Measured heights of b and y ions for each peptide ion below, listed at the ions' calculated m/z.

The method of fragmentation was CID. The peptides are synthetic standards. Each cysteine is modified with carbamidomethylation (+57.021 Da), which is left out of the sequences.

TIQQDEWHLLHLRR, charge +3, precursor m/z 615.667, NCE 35
215.1390 4 b2; 343.1976 2 b3; 472.7987 2 y7^2; 565.8383 3 y8^2
630.3596 5 y9^2; 687.8731 10 y10^2; 751.9024 25 y11^2; 807.5312 29 y6
815.9317 100 y12^2; 872.4737 2 y13^2

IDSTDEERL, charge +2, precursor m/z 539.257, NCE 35
229.1183 40 b2; 288.2030 10 y2; 316.1503 8 b3; 381.6851 4 y6^2
417.2456 20 y3; 425.2010 10 y7^2; 473.7093 32 b8^2; 482.7145 6 y8^2
532.2249 6 b5; 546.2882 18 y4; 661.3151 44 y5; 762.3629 20 y6
790.3101 2 b7; 849.3948 100 y7; 946.4113 6 b8; 964.4218 20 y8

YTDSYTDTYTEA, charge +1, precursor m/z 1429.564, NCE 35
467.1772 3 b4; 630.2406 7 b5; 731.2883 22 b6; 800.3309 12 y7
846.3152 32 b7; 947.3629 44 b8; 963.3942 5 y8; 1050.4263 3 y9
1110.4263 93 b9; 1165.4531 3 y10; 1211.4739 42 b10; 1266.5009 2 y11
1340.5165 100 b11

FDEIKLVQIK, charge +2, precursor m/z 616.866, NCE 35
260.1969 12 y2; 263.1026 35 b2; 364.7551 3 y6^2; 388.2554 13 y3
392.1452 62 b3; 421.2971 9 y7^2; 485.8184 34 y8^2; 487.3239 45 y4
505.2293 24 b4; 543.3319 37 y9^2; 600.4079 84 y5; 633.3243 4 b5
728.5029 100 y6; 746.4083 21 b6; 841.5870 51 y7; 845.4767 26 b7
970.6295 17 y8; 973.5353 26 b8; 1085.6565 3 y9; 1086.6194 26 b9

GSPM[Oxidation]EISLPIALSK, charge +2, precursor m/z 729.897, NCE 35
234.1448 3 y2; 418.2660 2 y4; 628.4028 17 y6; 631.2756 14 b6
657.8705 100 y12^2; 701.3865 2 y13^2; 718.3076 5 b7; 741.4869 8 y7
828.5189 27 y8; 831.3917 8 b8; 941.6030 5 y9; 1070.6456 3 y10
1225.6497 7 b12

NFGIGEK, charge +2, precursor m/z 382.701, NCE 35
147.1128 1 y1; 262.1186 37 b2; 319.1401 4 b3; 325.6790 6 y6^2
333.1768 14 y3; 432.2242 5 b4; 446.2609 4 y4; 503.2824 100 y5
618.2882 1 b6; 650.3508 6 y6

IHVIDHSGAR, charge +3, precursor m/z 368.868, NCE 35
175.1190 2 y1; 251.1503 59 b2; 264.1379 13 y5^2; 303.1775 11 y3
321.6513 9 y6^2; 350.2187 13 b3; 358.1979 22 b6^2; 378.1934 14 y7^2
390.2096 27 y4; 401.7140 8 b7^2; 427.7276 100 y8^2; 430.2247 2 b8^2
465.7432 4 b9^2; 496.2570 25 y9^2; 527.2685 3 y5; 578.3297 8 b5
642.2954 7 y6; 755.3795 1 y7

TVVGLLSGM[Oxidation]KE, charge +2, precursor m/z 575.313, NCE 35
201.1234 20 b2; 276.1554 15 y2; 284.1258 1 y5^2; 300.1918 12 b3
340.6678 2 y6^2; 357.2133 7 b4; 397.2098 1 y7^2; 423.1908 15 y3
425.7206 5 y8^2; 470.2973 25 b5; 475.2548 100 y9^2; 480.2122 50 y4
501.7863 17 b10^2; 524.7890 9 y10^2; 567.2443 40 y5; 583.3813 15 b6
670.4134 20 b7; 680.3284 52 y6; 727.4349 6 b8; 793.4124 13 y7
850.4339 62 y8; 874.4703 20 b9; 949.5023 88 y9; 1002.5652 30 b10